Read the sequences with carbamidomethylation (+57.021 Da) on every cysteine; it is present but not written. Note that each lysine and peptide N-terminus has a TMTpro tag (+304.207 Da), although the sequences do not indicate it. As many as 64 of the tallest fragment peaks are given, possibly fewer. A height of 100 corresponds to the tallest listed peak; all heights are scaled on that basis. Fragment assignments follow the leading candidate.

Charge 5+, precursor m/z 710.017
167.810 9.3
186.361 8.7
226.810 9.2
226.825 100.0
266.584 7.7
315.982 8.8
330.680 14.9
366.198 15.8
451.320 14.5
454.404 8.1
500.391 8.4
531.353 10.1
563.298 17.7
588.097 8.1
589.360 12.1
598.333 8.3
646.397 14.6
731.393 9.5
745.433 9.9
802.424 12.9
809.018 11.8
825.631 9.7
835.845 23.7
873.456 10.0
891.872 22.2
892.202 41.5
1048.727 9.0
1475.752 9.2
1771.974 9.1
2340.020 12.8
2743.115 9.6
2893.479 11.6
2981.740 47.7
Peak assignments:
m/z 451.320: y1
m/z 531.353: y6(2+)
m/z 646.397: y8(2+)
m/z 809.018: y11(2+)
m/z 835.845: y16(3+)
m/z 891.872: y18(3+)
m/z 563.298: b2
m/z 731.393: b4
m/z 802.424: b5
m/z 873.456: b6
m/z 892.202: y18(3+) isotope
First choice: EEPAAAPAPTKEEVLLTEIRDLLK
Conf.: 0.90
Modified residues: only the fixed ones
Elemental formula: C141[13C]21H272N32[15N]6O48
Calculated mass: 3545.0538 Da
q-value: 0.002
Precursor neutral mass: 3545.049 Da

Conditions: Protein digestion was performed with trypsin. Which instrument? Orbitrap Fusion Lumos.